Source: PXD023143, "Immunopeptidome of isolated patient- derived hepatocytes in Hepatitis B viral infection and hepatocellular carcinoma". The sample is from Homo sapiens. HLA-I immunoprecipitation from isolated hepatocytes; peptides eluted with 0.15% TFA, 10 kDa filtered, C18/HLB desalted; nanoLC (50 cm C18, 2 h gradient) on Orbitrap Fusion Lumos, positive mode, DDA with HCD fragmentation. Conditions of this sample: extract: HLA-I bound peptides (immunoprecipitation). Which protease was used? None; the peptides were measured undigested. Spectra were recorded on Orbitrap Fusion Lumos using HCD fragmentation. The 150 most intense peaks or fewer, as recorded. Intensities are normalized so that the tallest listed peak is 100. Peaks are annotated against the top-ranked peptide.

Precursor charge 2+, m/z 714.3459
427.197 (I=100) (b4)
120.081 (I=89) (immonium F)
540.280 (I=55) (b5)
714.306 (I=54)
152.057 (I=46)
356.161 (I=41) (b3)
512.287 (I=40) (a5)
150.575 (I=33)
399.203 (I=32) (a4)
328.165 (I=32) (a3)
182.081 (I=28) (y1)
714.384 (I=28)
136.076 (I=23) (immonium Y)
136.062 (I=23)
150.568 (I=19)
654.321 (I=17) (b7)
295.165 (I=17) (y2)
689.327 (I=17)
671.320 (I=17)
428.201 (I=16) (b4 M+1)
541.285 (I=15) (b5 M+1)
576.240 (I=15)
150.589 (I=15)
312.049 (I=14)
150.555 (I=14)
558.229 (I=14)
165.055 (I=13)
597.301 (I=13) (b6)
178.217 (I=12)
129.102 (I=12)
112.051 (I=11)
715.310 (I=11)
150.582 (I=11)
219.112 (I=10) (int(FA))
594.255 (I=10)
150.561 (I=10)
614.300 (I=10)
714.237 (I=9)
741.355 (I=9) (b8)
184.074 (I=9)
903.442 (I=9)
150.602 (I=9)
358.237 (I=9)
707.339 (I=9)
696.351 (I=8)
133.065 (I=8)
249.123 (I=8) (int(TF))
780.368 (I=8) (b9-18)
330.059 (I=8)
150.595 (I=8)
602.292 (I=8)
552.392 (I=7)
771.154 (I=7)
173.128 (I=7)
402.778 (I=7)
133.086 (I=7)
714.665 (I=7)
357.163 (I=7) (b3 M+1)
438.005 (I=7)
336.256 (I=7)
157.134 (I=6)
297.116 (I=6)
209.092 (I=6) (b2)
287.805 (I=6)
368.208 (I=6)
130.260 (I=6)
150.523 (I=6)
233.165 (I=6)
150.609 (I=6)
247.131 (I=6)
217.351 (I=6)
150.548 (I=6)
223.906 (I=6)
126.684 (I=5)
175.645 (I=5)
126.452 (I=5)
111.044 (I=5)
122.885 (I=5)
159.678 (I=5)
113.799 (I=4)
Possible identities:
* [-17.0265]-QPFAIGGSGSTFIY: very high
Precursor error: +0.3 ppm
Intensity explained: 46%
Protein: Proteasome subunit beta type-9 (PSMB9, P28065)
Residues: 142-155